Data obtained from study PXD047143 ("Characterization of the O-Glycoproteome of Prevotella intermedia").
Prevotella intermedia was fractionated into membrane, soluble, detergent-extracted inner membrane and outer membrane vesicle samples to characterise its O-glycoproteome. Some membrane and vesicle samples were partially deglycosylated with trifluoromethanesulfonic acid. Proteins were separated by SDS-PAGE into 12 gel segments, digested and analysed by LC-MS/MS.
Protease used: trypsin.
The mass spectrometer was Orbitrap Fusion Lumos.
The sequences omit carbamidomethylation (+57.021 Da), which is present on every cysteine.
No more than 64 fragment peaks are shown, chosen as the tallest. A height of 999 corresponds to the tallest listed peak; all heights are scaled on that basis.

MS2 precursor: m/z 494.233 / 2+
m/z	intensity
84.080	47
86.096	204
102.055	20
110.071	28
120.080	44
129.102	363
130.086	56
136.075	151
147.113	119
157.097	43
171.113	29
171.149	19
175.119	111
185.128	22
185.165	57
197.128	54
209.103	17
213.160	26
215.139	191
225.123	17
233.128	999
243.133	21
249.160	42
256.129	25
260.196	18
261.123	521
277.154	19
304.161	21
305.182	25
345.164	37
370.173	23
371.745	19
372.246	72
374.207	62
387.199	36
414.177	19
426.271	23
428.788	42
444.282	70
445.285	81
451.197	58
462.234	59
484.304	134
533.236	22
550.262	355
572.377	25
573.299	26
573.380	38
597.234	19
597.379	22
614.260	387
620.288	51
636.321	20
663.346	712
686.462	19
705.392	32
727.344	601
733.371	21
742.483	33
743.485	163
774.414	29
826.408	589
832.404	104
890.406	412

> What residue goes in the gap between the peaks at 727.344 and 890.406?
They sit 163.062 apart, and that matches tyrosine (Y) (residue mass 163.063).

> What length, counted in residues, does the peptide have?
It has 7 residues.

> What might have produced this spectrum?
  PYIYM[Oxidation]ER (firm)

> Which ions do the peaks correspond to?
175.119 (y1), 304.161 (y2), 451.197 (y3), 614.260 (y4), 727.344 (y5), 890.406 (y6), 261.123 (b2), 374.207 (b3), 387.199 (y3-64), 550.262 (y4-64), 597.234 (y4-17), 663.346 (y5-64), 826.408 (y6-64), 233.128 (a2), 462.234 (prec-64^2+), 249.160 (internal YI-28), 277.154 (internal YI), 86.096 (imm(L/I)), 102.055 (imm(E)), 136.075 (imm(Y))

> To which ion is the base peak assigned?
It is a2 at m/z 233.128: the first 2 residues (PY), charge 1+, minus CO.

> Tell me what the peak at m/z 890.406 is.
Ion y6 is the peak at m/z 890.406: the last 6 residues (YIYMER), charge 1+.

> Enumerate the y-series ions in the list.
y1, y2, y3, y4, y5 and y6.

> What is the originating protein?
Small ribosomal subunit protein uS2 (rpsB, A0A2G9IGJ8), residues 29 to 35.